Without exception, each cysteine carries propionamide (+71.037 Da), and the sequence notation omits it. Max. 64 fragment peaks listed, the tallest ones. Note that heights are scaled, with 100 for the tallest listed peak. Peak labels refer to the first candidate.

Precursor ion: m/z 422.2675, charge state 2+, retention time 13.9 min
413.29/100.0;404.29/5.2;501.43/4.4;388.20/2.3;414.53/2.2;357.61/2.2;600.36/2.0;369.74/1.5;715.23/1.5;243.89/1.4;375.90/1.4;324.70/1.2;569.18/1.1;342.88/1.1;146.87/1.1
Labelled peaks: 357.61 = y6(2+), 388.20 = y3, 413.29 = precursor-18(2+), 501.43 = y4, 569.18 = b5
Top candidate: ENVIIKK
Confidence in the match: 99%
Modifications: none; Calculated monoisotopic mass: 842.5226 Da; Precursor error: -2.5 ppm; Share of listed intensity explained: 86%; Bond coverage: 4 of 6; Source protein: Peptidyl-prolyl cis-trans isomerase (Defa_17950, A0ABQ0E9F6); Species: Desulfovibrio falkowii; Observed mass: 842.520 Da; Order taken from the database: N2-V3

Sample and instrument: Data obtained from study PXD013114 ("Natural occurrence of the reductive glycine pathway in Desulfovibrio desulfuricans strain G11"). Sample species: Desulfovibrio falkowii. Experimental condition: strain: G11 (DSM 7057); material: cells; medium: heterotrophic (acetate/H2/CO2/sulphate); time: late exponential phase. Digestion protease: trypsin. Instrument: LTQ Orbitrap; fragmentation: CID. Fragments were measured at unit resolution, so match them within 0.5 m/z.